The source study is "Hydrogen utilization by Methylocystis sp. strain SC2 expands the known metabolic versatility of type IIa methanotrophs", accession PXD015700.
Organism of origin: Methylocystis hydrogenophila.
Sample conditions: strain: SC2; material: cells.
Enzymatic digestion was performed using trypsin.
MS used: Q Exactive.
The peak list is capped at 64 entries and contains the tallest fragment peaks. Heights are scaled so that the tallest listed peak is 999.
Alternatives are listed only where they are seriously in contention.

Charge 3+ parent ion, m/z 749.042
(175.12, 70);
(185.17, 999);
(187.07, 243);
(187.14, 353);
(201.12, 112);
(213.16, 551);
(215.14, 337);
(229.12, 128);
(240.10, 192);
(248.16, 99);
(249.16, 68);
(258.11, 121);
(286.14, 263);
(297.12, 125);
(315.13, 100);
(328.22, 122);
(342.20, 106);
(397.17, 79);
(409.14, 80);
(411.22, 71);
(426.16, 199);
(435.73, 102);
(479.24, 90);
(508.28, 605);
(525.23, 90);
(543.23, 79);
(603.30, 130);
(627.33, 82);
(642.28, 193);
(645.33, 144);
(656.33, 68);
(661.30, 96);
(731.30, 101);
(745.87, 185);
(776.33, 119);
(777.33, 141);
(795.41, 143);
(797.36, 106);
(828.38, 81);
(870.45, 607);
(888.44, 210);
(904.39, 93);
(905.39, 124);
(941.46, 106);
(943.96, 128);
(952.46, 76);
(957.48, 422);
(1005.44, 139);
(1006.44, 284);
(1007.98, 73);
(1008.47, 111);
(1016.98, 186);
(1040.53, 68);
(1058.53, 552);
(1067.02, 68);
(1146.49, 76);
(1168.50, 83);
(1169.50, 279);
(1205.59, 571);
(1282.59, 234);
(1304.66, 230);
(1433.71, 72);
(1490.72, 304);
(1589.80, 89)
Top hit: IVEQGEVGEVFTSPQHPYTK 0.99
Modified residues: none | Molecular formula: C101H153N25O33 | Calculated monoisotopic mass: 2244.1063 Da | Backbone bonds with an ion: 15 of 19 | Order taken from the database: I1-V2, G5-E6, P14-Q15, T19-K20
Peak labels: 185.17 a2, 187.07 int GE, 201.12 int VE-CO, 213.16 b2, 229.12 int VE, 240.10 int EQ-H2O, 248.16 y2, 258.11 int EQ, 286.14 int GEV, 297.12 int EQG-H2O, 315.13 int EQG, 342.20 b3, 411.22 y3, 435.73 y7 2+, 479.24 y8 2+, 508.28 y4, 603.30 y10 2+, 627.33 y5-H2O, 645.33 y5, 656.33 b6, 745.87 y13 2+, 795.41 y14 2+, 870.45 y7, 888.44 y16 2+, 941.46 b9, 943.96 y17-NH3 2+, 952.46 y17 2+, 957.48 y8, 1007.98 y18-H2O 2+, 1008.47 y18-NH3 2+, 1016.98 y18 2+, 1040.53 b10, 1058.53 y9, 1205.59 y10, 1304.66 y11, 1433.71 y12, 1490.72 y13, 1589.80 y14
Another precursor seems to contribute: TILYTQDGENWR [z=2] - 175.12 y1, 215.14 b2, 328.22 b3, 661.30 y5, 776.33 y6, 904.39 y7, 1005.44 y8, 1168.50 y9